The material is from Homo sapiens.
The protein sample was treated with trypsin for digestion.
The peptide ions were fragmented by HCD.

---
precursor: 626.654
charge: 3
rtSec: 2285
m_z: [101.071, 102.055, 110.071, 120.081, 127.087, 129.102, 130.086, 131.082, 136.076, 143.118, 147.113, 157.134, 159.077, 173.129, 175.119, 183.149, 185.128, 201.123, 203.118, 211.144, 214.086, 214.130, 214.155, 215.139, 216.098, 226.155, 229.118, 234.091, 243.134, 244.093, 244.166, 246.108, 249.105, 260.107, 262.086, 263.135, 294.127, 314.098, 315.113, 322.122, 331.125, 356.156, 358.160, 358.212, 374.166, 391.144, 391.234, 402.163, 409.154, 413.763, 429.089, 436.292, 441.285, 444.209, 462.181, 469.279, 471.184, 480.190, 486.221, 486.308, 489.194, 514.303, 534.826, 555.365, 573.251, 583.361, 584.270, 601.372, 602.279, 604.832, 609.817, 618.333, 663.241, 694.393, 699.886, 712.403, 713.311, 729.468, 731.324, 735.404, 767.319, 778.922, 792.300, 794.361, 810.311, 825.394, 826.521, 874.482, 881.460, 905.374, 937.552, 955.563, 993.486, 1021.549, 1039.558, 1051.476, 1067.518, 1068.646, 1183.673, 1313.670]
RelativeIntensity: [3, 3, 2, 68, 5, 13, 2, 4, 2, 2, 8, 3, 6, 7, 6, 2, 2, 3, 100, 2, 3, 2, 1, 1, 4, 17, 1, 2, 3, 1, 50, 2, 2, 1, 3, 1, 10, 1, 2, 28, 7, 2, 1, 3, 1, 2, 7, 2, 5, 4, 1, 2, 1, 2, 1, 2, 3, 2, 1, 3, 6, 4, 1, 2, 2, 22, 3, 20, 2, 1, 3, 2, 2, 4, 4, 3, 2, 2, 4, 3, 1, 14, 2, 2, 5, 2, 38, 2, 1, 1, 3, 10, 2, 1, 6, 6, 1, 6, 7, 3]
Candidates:
1. [+43.0058]-FMSASQDLEPKPLFPK: 99%
Bonds covered: 12 of 15
Source protein: FYN-binding protein 1 (FYB1, O15117)
Residues whose order the peaks leave open: F1-M2, S5-Q6, P12-L13
Ion assignments:
immonium Q	101.071
immonium E	102.055
immonium F	120.081
y1-H2O	129.102
y1-NH3	130.086
internal SA-CO	131.082
y1	147.113
internal SA	159.077
internal PL-CO	183.149
internal DL-CO	201.123
internal PL	211.144
internal LE-CO	215.139
internal SQ	216.098
y2-H2O	226.155
internal DL	229.118
internal LE	243.134
internal QD	244.093
y2	244.166
internal SAS	246.108
a2	294.127
b2	322.122
internal SQD	331.125
internal DLE	358.160
internal PLF	358.212
internal SASQ	374.166
b3-H2O	391.144
y3	391.234
internal ASQD	402.163
b3	409.154
y7++	413.763
internal PKPL	436.292
internal SQDL	444.209
b4-H2O	462.181
y8-H2O++	469.279
b4	480.190
internal QDLE	486.221
y4-H2O	486.308
y9++	534.826
internal PKPLF	583.361
y5	601.372
y12++	699.886
y6	729.468
y13++	735.404
y14++	778.922
b7-H2O	792.300
b7	810.311
y7	826.521
y8-H2O	937.552
y8	955.563
y9	1068.646
y10	1183.673